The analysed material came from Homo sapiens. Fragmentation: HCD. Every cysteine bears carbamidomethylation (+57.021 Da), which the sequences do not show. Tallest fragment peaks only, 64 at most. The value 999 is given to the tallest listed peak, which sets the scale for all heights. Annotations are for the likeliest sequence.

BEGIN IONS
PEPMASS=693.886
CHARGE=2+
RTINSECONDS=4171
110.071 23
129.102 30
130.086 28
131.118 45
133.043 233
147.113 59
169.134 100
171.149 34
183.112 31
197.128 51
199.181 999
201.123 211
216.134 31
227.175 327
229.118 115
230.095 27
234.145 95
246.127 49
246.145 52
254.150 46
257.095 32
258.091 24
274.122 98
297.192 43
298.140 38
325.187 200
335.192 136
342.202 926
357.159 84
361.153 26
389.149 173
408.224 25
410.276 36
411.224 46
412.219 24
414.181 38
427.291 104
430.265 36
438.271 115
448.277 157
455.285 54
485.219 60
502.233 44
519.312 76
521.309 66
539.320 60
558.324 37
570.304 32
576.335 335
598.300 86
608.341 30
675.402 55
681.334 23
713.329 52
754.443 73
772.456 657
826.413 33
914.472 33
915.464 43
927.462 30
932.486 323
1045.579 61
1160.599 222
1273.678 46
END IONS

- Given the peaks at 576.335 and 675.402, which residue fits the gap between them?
  Difference 99.067, in line with valine (V) (residue mass 99.068).

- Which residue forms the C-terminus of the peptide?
  Lysine, written K.

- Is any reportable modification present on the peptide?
  No modification to report.

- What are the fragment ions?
  129.102 y1-H2O; 130.086 y1-NH3; 133.043 immonium C(cam); 147.113 y1; 169.134 int PV-CO; 197.128 int PV; 199.181 a2; 201.123 int ID-CO; 216.134 y2-H2O; 227.175 b2; 229.118 int ID; 230.095 int CP-CO; 234.145 y2; 246.127 int IC-CO; 254.150 int PVG; 258.091 int CP; 274.122 int IC; 325.187 int PVGA; 335.192 y3; 342.202 b3; 357.159 int CPV; 389.149 int DIC; 414.181 int CPVG; 427.291 a4; 430.265 y4-H2O; 438.271 int PVGAL; 448.277 y4; 455.285 b4; 502.233 int IDIC; 519.312 y5; 539.320 int PVGALT; 558.324 y6-H2O; 576.335 y6; 675.402 y7; 754.443 y8-H2O; 772.456 y8; 914.472 y9-H2O; 915.464 y9-NH3; 932.486 y9; 1045.579 y10; 1160.599 y11; 1273.678 y12

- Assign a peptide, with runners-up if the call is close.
  IIDICPVGALTSK (prob. 99%)